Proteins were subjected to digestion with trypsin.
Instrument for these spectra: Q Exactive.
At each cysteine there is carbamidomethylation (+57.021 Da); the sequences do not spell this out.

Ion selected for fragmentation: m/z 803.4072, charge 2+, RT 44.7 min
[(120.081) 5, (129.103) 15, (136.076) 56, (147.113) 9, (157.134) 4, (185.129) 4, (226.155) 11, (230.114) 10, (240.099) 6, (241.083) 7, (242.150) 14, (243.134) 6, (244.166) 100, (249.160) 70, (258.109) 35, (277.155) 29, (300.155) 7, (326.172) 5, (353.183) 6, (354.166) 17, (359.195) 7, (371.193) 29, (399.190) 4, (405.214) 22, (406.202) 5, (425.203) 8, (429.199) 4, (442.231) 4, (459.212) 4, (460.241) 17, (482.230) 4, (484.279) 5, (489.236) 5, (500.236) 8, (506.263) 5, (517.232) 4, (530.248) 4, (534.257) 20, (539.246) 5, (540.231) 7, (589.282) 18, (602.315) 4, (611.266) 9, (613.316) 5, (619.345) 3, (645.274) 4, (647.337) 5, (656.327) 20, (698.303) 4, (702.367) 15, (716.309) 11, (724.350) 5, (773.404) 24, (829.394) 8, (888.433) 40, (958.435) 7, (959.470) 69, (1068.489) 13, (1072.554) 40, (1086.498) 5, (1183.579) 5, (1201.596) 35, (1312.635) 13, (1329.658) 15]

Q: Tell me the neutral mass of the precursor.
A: 1604.800 Da, calculated as (m/z − 1.00728) × 2.

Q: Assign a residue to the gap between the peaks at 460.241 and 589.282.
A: Gap: 129.041 | Match: glutamate (E) | Residue mass: 129.043

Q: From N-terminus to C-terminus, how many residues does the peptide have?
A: Peptide length = 14 residues.

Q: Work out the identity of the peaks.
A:
  147.113 y1
  244.166 y2
  359.195 y3
  460.241 y4
  589.282 y5
  702.367 y6
  773.404 y7
  888.433 y8
  959.470 y9
  1072.554 y10
  1201.596 y11
  1329.658 y12
  277.155 b2
  405.214 b3
  534.257 b4
  647.337 b5
  129.103 y1-H2O
  226.155 y2-H2O
  442.231 y4-H2O
  1183.579 y11-H2O
  1312.635 y12-NH3
  656.327 y12-H2O^2+
  517.232 b4-NH3
  249.160 a2
  506.263 a4
  619.345 a5
  157.134 int(LA-CO)
  185.129 int(LA)
  230.114 int(QE-CO)
  240.099 int(QE-H2O)
  242.150 int(LQ)
  243.134 int(EL)
  258.109 int(QE)
  300.155 int(LAD)
  353.183 int(LQE-H2O)
  371.193 int(LQE)
  429.199 int(ELAD)
  459.212 int(LETD)
  484.279 int(LQEL)
  136.076 Y immonium

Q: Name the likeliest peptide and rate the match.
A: YLQELADALETDPK (near certain, 99%)

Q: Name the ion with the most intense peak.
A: For m/z 244.166, the assignment is y2: the last 2 residues (PK), charge 1+.

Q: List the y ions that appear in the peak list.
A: y1, y2, y3, y4, y5, y6, y7, y8, y9, y10, y11 and y12.

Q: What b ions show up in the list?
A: b2, b3, b4 and b5.